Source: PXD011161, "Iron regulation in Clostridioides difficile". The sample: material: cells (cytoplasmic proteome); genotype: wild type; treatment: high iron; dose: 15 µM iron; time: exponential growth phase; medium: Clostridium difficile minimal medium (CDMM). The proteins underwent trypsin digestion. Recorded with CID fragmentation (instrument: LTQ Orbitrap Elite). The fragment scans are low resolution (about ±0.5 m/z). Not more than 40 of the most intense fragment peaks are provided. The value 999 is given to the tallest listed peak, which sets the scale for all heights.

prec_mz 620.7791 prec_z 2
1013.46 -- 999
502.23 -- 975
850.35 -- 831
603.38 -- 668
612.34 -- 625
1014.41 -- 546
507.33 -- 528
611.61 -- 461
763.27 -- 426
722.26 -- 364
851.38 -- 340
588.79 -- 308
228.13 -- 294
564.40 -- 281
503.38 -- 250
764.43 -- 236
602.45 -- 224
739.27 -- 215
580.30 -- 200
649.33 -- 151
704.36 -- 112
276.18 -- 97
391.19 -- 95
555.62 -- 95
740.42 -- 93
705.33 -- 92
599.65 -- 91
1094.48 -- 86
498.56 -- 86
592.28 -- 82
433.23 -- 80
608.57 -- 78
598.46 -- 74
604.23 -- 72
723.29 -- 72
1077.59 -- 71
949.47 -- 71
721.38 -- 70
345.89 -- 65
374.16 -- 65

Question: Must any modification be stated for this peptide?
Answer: Yes, as follows: oxidation on M6.

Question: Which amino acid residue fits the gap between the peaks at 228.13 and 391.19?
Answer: The spacing of 163.06 matches tyrosine (Y), whose residue mass is 163.06.

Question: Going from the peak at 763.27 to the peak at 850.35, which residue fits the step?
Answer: Here the gap is 87.08, a match for serine (S) with its residue mass of 87.03.

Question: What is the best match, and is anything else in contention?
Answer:
  LNYSNM[Oxidation]PEEK 0.99

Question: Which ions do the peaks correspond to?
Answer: 276.18 y(2) +EK, 502.23 y(4) +PE, 649.33 y(5) +M[Oxidation], 763.27 y(6) +N, 850.35 y(7) +S, 1013.46 y(8) +Y, 507.33 y(8)++, 564.40 y(9)++ +N, 228.13 b(2) +LN, 391.19 b(3) +Y, 592.28 b(5) +SN, 739.27 b(6) +M[Oxidation], 1094.48 b(9) +PEE, 374.16 b(3)-NH3, 721.38 b(6)-H2O, 722.26 b(6)-NH3, 1077.59 b(9)-NH3, 611.61 precursor-H2O++, 503.38 y(4) 13C, 723.29 b(6)-NH3 13C, 740.42 b(6) 13C, 764.43 y(6) 13C, 851.38 y(7) 13C, 1014.41 y(8) 13C

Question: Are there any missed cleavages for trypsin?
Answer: Missed sites: 0.

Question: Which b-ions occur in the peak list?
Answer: b2, b3, b5, b6 and b9.